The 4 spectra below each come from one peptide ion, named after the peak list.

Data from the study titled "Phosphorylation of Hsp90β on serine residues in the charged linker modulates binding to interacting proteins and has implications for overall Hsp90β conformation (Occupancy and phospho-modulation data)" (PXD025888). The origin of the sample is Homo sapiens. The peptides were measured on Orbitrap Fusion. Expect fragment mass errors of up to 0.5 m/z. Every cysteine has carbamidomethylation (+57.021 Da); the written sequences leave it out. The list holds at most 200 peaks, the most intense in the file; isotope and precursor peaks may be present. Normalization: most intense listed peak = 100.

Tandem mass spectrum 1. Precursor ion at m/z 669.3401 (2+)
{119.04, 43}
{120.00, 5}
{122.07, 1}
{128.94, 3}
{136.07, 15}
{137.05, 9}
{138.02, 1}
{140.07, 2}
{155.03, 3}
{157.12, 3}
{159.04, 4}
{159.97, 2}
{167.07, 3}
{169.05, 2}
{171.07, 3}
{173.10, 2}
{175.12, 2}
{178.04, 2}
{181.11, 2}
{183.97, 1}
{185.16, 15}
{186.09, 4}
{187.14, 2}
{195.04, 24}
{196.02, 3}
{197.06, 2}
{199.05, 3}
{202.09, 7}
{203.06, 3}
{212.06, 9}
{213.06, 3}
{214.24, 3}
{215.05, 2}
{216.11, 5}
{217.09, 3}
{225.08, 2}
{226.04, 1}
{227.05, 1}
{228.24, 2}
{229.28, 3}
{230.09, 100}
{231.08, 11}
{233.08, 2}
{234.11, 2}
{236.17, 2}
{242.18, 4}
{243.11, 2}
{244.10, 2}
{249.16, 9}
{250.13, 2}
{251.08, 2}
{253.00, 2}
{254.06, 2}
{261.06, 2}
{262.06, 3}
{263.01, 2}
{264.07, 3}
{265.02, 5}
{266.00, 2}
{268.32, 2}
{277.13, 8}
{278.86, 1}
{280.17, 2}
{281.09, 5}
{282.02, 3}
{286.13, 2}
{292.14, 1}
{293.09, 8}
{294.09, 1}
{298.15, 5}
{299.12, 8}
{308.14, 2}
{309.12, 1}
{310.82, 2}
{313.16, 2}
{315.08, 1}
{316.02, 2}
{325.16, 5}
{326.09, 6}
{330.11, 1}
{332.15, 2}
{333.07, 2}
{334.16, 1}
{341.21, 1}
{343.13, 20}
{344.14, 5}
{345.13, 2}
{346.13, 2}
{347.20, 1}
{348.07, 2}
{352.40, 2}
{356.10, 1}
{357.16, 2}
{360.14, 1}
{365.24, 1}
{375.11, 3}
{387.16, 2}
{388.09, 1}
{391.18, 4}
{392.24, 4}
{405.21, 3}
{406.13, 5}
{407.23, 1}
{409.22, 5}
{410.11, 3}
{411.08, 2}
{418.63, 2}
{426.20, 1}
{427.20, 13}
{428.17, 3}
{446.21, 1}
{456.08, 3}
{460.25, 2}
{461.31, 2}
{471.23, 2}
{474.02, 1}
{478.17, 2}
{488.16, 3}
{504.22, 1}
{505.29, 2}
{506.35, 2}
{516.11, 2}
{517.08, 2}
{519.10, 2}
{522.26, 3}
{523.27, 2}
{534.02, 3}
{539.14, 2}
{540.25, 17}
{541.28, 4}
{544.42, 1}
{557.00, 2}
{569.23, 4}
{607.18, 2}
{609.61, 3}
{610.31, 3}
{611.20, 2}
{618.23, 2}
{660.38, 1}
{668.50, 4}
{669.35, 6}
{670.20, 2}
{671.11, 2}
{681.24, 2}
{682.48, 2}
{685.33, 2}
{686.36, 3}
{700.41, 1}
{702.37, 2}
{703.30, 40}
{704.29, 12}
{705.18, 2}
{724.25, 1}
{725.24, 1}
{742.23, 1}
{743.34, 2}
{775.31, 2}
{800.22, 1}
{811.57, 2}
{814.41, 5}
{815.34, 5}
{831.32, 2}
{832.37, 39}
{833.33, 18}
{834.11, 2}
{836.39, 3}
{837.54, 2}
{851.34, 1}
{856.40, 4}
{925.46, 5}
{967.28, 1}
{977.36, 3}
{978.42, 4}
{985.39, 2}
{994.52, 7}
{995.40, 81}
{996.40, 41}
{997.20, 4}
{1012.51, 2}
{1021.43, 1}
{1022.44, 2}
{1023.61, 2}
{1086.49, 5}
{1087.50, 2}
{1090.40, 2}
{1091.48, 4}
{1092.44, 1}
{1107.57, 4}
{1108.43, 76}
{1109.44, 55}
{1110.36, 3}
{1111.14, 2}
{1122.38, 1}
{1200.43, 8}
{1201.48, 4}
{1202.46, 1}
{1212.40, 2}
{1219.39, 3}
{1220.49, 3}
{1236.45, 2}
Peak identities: [(185.16, "y1"), (299.12, "y2"), (427.20, "y3"), (540.25, "y4"), (703.30, "y5"), (832.37, "y6"), (995.40, "y7"), (1108.43, "y8"), (230.09, "b2"), (343.13, "b3"), (167.07, "y1-H2O"), (281.09, "y2-H2O"), (522.26, "y4-H2O"), (814.41, "y6-H2O"), (978.42, "y7-NH3"), (1091.48, "y8-NH3"), (212.06, "b2-H2O"), (325.16, "b3-H2O"), (326.09, "b3-NH3"), (488.16, "b4-H2O"), (202.09, "a2"), (136.07, "immonium Y"), (428.17, "y3 M+1"), (541.28, "y4 M+1"), (704.29, "y5 M+1"), (833.33, "y6 M+1"), (996.40, "y7 M+1"), (1092.44, "y8-NH3 M+1"), (1109.44, "y8 M+1")]
Proposed peptide: TQLYEYLQNR[Label:13C(6)15N(4)]
Match probability: 0.99
Protein match: Nucleolar protein 58 (NOP58, Q9Y2X3)

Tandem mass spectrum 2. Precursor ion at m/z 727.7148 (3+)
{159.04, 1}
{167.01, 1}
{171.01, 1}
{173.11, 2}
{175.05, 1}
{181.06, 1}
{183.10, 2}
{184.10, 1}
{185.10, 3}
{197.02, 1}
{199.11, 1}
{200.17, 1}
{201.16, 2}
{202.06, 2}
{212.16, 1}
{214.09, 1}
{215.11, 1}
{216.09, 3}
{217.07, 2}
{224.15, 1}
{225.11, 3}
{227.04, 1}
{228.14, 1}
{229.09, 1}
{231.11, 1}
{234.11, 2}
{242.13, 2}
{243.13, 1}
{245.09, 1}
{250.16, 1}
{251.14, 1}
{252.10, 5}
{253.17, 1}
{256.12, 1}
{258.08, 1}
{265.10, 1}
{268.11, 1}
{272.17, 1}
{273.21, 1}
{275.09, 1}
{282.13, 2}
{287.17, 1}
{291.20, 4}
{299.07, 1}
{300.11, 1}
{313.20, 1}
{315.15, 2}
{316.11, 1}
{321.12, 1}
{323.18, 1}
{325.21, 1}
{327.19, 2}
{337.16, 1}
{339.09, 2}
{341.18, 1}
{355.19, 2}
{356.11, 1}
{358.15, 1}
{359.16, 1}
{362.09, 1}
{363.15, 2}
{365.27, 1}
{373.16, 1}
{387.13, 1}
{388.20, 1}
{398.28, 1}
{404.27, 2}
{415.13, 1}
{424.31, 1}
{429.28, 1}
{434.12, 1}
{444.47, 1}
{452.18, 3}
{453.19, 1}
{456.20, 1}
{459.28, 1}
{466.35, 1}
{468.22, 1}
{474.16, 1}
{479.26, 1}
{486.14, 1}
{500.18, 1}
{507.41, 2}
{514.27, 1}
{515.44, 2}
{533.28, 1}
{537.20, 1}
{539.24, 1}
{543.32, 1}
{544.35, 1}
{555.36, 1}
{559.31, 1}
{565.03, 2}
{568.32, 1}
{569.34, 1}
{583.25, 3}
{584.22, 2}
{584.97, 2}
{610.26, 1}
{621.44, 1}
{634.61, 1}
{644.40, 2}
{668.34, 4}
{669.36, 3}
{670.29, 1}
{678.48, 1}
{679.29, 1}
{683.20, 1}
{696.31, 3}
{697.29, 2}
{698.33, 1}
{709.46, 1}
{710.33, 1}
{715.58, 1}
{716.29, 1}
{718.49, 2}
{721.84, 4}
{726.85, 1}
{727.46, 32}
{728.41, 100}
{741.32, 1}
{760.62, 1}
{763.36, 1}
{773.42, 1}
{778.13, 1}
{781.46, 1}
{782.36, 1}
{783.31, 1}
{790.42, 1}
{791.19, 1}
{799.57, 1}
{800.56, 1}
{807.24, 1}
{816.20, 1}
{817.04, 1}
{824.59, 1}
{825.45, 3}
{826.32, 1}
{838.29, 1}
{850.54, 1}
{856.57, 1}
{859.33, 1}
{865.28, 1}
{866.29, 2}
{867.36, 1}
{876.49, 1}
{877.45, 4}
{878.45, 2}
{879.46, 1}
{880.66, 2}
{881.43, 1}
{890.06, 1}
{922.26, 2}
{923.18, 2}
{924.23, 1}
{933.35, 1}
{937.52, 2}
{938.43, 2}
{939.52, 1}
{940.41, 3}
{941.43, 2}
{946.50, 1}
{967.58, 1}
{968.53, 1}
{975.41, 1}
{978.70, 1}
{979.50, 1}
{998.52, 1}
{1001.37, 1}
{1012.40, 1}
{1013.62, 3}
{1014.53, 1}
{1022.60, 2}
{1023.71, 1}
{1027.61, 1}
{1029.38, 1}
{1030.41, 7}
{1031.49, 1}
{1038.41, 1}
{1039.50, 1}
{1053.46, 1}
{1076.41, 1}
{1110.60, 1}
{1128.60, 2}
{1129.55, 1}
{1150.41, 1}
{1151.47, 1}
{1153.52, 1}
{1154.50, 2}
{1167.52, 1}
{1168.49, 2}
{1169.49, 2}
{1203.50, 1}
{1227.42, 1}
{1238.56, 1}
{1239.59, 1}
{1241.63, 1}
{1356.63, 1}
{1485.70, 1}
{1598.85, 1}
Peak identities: [(291.20, "y2"), (404.27, "y3"), (533.28, "y4"), (790.42, "y6"), (877.45, "y7"), (1013.62, "y8"), (1128.60, "y9"), (565.03, "y9 2+"), (1241.63, "y10"), (621.44, "y10 2+"), (1356.63, "y11"), (1485.70, "y12"), (1598.85, "y13"), (1022.60, "y17 2+"), (225.11, "b2"), (339.09, "b3"), (452.18, "b4"), (583.25, "b5"), (940.41, "b8"), (1053.46, "b9"), (1168.49, "b10"), (584.97, "b10 2+"), (273.21, "y2-H2O"), (773.42, "y6-NH3"), (321.12, "b3-H2O"), (668.34, "a6"), (721.84, "parent-H2O 3+"), (453.19, "b4 M+1"), (878.45, "y7 M+1"), (941.43, "b8 M+1"), (1014.53, "y8 M+1"), (1129.55, "y9 M+1"), (1169.49, "b10 M+1")]
Proposed peptide: HSNLMLEDLDK[Label:13C(6)15N(2)]SQEEIK[Label:13C(6)15N(2)]K[Label:13C(6)15N(2)]
Match probability: 0.99
Protein match: Protein 4.1 (EPB41, P11171)

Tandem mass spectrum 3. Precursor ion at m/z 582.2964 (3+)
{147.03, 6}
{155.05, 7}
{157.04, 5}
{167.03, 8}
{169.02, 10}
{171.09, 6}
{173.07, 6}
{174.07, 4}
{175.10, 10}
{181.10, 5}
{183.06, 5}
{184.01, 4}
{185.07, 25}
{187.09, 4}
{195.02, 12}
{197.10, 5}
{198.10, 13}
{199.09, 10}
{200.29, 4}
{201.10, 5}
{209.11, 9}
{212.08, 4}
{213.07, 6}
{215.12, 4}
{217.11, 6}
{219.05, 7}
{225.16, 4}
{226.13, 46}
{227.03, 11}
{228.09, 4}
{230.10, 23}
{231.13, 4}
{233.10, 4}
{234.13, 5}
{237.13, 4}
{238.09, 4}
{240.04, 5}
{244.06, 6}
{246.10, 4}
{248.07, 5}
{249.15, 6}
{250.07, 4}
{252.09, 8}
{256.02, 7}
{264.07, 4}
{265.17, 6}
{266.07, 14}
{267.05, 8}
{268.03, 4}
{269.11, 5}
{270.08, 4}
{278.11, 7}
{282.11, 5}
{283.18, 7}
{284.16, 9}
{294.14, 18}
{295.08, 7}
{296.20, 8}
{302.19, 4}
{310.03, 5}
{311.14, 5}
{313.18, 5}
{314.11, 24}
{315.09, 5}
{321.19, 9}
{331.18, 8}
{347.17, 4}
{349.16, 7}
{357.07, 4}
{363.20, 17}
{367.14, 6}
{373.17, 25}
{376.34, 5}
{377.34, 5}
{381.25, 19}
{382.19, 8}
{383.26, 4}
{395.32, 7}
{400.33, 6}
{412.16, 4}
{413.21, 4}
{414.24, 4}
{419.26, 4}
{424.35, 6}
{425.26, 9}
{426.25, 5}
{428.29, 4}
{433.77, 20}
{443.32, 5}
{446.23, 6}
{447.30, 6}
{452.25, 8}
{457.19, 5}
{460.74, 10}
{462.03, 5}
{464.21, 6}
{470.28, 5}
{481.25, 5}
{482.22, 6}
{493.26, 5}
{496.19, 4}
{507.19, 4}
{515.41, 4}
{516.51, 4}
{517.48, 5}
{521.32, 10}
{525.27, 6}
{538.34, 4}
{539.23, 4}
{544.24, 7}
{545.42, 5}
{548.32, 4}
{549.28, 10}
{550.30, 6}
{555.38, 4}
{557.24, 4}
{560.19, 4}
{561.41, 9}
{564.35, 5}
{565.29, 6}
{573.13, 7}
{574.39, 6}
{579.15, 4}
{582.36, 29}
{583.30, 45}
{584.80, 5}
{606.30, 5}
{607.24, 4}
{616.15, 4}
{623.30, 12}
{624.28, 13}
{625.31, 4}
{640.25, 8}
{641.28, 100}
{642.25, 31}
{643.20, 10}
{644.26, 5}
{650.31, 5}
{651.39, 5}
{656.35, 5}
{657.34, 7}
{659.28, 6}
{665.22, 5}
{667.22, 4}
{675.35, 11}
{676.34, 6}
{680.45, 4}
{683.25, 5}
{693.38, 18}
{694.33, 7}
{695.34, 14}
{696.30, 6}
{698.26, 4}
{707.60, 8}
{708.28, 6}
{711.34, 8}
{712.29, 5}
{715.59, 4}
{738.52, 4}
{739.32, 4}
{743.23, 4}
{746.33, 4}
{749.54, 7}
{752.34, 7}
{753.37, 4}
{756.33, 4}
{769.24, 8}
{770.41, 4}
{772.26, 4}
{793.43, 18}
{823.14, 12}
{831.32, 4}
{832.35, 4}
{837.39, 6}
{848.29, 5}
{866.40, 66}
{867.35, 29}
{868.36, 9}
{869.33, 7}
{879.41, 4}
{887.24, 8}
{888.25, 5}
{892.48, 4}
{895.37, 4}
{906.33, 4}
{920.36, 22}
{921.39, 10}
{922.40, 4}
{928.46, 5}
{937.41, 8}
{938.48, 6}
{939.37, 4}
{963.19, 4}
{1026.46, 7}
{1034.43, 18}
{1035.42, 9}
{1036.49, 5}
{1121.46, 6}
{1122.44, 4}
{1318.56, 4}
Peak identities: [(185.07, "y1"), (314.11, "y2"), (544.24, "y4"), (641.28, "y5"), (321.19, "y5 2+"), (769.24, "y6"), (866.40, "y7"), (433.77, "y7 2+"), (937.41, "y8"), (1034.43, "y9"), (1121.46, "y10"), (561.41, "y10 2+"), (230.10, "b2"), (331.18, "b3"), (525.27, "b5"), (624.28, "b6"), (711.34, "b7"), (879.41, "b9"), (296.20, "y2-H2O"), (623.30, "y5-H2O"), (920.36, "y8-NH3"), (693.38, "b7-H2O"), (625.31, "b6 M+1"), (642.25, "y5 M+1"), (770.41, "y6 M+1"), (867.35, "y7 M+1"), (921.39, "y8-NH3 M+1"), (1035.42, "y9 M+1"), (1122.44, "y10 M+1")]
Proposed peptide: TQTPPVSPAPQPTEER[Label:13C(6)15N(4)]
Match probability: 0.99
Protein match: Src substrate cortactin (CTTN, Q14247)

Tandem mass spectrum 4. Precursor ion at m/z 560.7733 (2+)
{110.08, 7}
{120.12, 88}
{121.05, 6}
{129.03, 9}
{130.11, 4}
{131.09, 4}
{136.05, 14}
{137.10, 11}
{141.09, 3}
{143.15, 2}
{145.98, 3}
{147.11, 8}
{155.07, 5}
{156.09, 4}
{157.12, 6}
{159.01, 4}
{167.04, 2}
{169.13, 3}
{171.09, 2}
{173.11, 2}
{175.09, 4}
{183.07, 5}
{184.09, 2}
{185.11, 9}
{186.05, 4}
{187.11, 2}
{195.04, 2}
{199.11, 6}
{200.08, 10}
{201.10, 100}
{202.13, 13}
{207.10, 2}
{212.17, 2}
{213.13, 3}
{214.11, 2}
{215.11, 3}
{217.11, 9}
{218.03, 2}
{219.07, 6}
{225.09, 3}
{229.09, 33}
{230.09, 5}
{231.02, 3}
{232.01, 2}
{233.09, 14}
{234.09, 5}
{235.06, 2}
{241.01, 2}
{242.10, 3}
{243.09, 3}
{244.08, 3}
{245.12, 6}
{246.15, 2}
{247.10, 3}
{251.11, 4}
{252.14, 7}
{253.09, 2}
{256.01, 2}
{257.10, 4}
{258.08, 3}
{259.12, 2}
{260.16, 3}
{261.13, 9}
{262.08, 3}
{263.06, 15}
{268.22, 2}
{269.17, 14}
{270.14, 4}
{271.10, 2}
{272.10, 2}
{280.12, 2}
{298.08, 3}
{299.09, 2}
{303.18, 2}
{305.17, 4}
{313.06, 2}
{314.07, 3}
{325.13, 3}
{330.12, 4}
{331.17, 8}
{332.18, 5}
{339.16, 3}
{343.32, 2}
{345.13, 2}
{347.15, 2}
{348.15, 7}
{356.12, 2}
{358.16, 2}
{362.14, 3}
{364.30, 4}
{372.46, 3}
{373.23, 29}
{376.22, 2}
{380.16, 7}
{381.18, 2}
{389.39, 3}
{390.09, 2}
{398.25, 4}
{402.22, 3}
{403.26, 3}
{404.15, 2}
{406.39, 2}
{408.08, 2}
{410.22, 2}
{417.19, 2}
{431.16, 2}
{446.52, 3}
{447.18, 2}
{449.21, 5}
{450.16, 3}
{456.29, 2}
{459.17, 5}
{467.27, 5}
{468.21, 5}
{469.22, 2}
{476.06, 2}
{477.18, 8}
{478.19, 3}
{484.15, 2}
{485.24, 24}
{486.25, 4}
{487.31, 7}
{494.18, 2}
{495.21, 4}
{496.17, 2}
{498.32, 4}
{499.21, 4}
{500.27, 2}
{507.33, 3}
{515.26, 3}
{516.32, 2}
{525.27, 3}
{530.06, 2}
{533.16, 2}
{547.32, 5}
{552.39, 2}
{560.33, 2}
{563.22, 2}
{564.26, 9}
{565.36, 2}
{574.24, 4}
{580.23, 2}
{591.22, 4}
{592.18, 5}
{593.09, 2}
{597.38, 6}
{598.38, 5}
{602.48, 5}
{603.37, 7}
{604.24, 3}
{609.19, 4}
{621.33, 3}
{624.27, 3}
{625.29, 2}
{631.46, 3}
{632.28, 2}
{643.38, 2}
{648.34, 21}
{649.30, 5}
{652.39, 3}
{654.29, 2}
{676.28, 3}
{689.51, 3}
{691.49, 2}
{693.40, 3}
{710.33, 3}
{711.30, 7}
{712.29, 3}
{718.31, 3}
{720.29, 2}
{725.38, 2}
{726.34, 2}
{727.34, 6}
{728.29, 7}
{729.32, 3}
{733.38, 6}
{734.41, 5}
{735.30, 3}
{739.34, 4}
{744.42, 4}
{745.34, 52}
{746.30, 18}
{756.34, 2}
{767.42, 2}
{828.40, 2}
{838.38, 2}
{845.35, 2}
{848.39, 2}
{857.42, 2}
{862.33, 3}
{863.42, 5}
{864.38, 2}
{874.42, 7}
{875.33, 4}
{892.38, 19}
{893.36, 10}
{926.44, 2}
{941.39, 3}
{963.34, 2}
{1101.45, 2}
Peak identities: [(155.07, "y1"), (269.17, "y2"), (398.25, "y3"), (485.24, "y4"), (648.34, "y5"), (745.34, "y6"), (373.23, "y6 2+"), (892.38, "y7"), (229.09, "b2"), (252.14, "y2-NH3"), (727.34, "y6-H2O"), (874.42, "y7-H2O"), (358.16, "b3-H2O"), (201.10, "a2"), (348.15, "a3"), (120.12, "immonium F"), (136.05, "immonium Y"), (486.25, "y4 M+1"), (649.30, "y5 M+1"), (746.30, "y6 M+1"), (893.36, "y7 M+1")]
Proposed peptide: DIFPYSENK[Label:13C(6)15N(2)]
Match probability: 0.99
Protein match: PC4 and SFRS1-interacting protein (PSIP1, O75475)